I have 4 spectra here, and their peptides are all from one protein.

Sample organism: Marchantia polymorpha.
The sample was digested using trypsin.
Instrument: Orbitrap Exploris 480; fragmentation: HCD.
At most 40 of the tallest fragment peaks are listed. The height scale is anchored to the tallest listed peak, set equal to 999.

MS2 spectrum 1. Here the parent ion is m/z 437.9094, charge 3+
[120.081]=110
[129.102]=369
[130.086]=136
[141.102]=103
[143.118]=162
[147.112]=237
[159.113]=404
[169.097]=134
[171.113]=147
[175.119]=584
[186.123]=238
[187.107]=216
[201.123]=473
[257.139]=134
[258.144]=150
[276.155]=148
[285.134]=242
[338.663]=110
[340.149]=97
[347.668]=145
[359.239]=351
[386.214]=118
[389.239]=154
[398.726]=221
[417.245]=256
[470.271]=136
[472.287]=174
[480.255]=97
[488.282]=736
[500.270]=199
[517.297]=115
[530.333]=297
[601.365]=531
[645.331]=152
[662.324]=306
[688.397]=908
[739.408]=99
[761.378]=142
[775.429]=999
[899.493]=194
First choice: HFKPSNIEAIR
Reliability: confident
Fragment ions:
* 175.119 = y1
* 359.239 = y3
* 488.282 = y4
* 601.365 = y5
* 899.493 = y8
* 285.134 = b2
* 470.271 = y4-H2O
* 347.668 = b6-NH3++
* 257.139 = a2
* 120.081 = F immonium

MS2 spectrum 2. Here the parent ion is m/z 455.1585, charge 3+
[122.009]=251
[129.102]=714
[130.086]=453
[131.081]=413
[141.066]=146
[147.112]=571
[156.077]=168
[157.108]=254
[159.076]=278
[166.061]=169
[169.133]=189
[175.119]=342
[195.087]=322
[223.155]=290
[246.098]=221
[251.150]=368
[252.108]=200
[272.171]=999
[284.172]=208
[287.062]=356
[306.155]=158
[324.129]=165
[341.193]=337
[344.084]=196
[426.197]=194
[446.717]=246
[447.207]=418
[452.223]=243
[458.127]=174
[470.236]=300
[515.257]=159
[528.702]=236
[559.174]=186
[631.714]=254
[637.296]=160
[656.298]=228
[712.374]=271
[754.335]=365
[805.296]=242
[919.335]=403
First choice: TGC(+45.99)HNC(+45.99)GEEGHK
Reliability: confident
Fragment ions:
* 147.112 = y1
* 284.172 = y2
* 341.193 = y3
* 470.236 = y4
* 656.298 = y6
* 805.296 = y7
* 919.335 = y8
* 528.702 = y9++
* 631.714 = y11++
* 159.076 = b2
* 559.174 = b5
* 129.102 = y1-H2O
* 130.086 = y1-NH3
* 452.223 = y4-H2O
* 141.066 = b2-H2O
* 131.081 = a2
* 324.129 = int. EGH
* 344.084 = int. GC(+45.99)H
* 458.127 = int. GC(+45.99)HN

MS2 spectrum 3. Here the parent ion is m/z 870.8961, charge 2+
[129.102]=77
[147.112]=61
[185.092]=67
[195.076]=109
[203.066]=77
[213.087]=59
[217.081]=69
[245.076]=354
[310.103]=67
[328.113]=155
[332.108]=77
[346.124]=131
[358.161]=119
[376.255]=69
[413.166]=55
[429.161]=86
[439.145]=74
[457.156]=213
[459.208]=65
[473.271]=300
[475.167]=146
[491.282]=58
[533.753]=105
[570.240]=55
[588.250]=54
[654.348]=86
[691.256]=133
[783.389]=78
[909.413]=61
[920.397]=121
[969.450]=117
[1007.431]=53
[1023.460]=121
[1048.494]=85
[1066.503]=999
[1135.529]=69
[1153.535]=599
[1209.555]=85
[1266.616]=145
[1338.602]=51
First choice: ETDELSPGEEYDTKK
Reliability: confident
Fragment ions:
* 147.112 = y1
* 376.255 = y3
* 491.282 = y4
* 654.348 = y5
* 783.389 = y6
* 969.450 = y8
* 1066.503 = y9
* 533.753 = y9++
* 1153.535 = y10
* 1266.616 = y11
* 346.124 = b3
* 475.167 = b4
* 588.250 = b5
* 129.102 = y1-H2O
* 473.271 = y4-H2O
* 1048.494 = y9-H2O
* 1135.529 = y10-H2O
* 213.087 = b2-H2O
* 328.113 = b3-H2O
* 457.156 = b4-H2O
* 570.240 = b5-H2O
* 185.092 = int. SP
* 217.081 = int. TD
* 245.076 = int. DE
* 358.161 = int. DEL
* 413.166 = int. PGEE
* 459.208 = int. TDEL
* 691.256 = int. PGEEYD
Further peaks fit a co-eluting peptide: SDEAESVNSSGIEDSSK [z=2] - b2 203.066, b3 332.108, y9 909.413, y10 1023.460, y12 1209.555, y13 1338.602

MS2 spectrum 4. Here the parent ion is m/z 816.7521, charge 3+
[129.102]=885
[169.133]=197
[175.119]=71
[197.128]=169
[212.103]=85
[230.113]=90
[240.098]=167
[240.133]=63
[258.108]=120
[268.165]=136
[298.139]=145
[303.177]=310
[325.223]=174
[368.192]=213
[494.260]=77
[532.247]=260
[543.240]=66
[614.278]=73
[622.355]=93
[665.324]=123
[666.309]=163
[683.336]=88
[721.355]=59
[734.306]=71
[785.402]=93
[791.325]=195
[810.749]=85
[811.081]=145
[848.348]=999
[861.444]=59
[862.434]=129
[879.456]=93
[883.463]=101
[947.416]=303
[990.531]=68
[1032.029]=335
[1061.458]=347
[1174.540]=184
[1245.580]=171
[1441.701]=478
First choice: QEKPAEPVKPVALNVGGSDGGDGAR
Reliability: confident
Fragment ions:
* 175.119 = y1
* 303.177 = y3
* 532.247 = y6
* 734.306 = y8
* 791.325 = y9
* 848.348 = y10
* 947.416 = y11
* 1061.458 = y12
* 1174.540 = y13
* 1245.580 = y14
* 1441.701 = y16
* 721.355 = y16++
* 785.402 = y17++
* 883.463 = y19++
* 1032.029 = y22++
* 258.108 = b2
* 683.336 = b6
* 879.456 = b8
* 240.098 = b2-H2O
* 368.192 = b3-H2O
* 665.324 = b6-H2O
* 666.309 = b6-NH3
* 861.444 = b8-H2O
* 862.434 = b8-NH3
* 990.531 = b9-NH3
* 230.113 = a2
* 810.749 = precursor-H2O+++
* 811.081 = precursor-NH3+++
* 169.133 = int. PV-CO
* 197.128 = int. PV
* 268.165 = int. PVA
* 298.139 = int. PAE
* 325.223 = int. PVK
* 494.260 = int. PAEPV
* 622.355 = int. PAEPVK

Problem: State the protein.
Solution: Uncharacterized protein (AXG93_4831s1400, A0A176W8N4).

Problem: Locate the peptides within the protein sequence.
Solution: QEKPAEPVKPVALNVGGSDGGDGAR (52-76), ETDELSPGEEYDTKK (231-245), HFKPSNIEAIR (363-373), TGCHNCGEEGHK (441-452).

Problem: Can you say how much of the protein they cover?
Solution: 63 of 477 residues, which is 13%.